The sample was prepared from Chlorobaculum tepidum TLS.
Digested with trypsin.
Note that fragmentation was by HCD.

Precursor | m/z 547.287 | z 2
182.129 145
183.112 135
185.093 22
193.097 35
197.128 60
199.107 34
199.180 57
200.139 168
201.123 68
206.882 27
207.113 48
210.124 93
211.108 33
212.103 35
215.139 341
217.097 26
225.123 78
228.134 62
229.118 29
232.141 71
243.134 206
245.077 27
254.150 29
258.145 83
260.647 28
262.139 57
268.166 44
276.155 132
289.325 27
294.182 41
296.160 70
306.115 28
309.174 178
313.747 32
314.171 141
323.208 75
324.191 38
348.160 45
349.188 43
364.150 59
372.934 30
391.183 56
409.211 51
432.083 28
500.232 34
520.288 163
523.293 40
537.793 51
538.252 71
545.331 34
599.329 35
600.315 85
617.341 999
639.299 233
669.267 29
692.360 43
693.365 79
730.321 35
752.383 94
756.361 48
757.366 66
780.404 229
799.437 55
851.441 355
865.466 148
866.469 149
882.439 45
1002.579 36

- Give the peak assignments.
  y4 at 520.29, y4^2 at 260.65, y5 +P at 617.34, y5^2 at 309.17, y6 +Y at 780.40, y7 +A at 851.44, b2 +EL at 243.13, b3 +A at 314.17, y5-H2O at 599.33, y5-NH3 at 600.32, b2-H2O at 225.12, b3-H2O at 296.16, a2 at 215.14

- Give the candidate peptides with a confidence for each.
  ELAYPPFTR
Confidence in the match: near certain, 99%
Likely also present: QVLITFDEK, charge 2, m/z 546.80; its peaks: b2 at 228.13, y2 at 276.16, y3 at 391.18, y4 at 538.25, y5 at 639.30, y6 at 752.38, y7 at 865.47